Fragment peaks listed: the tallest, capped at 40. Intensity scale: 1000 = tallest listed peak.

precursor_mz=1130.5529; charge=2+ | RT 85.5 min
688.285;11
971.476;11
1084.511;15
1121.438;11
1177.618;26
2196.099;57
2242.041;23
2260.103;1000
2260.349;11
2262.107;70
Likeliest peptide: SVM[+15.9949]TEEYKVPDGM[+15.9949]VGFIIGR
Probability correct: 0.60
Measured neutral mass: 2259.091 Da
Labelled peaks:
688.285;11 = unassigned
971.476;11 = unassigned
1084.511;15 = unassigned
1121.438;11 = unassigned
1177.618;26 = y11
2196.099;57 = unassigned
2242.041;23 = unassigned
2260.103;1000 = p
2260.349;11 = unassigned
2262.107;70 = unassigned

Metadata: Taxon: Homo sapiens. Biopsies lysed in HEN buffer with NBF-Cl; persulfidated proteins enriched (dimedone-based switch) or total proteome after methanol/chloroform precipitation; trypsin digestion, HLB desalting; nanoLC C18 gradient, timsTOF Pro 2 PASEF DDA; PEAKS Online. Recorded for this sample: material: esophageal biopsy. The proteins had been digested by trypsin. The instrument used was timsTOF Pro 2.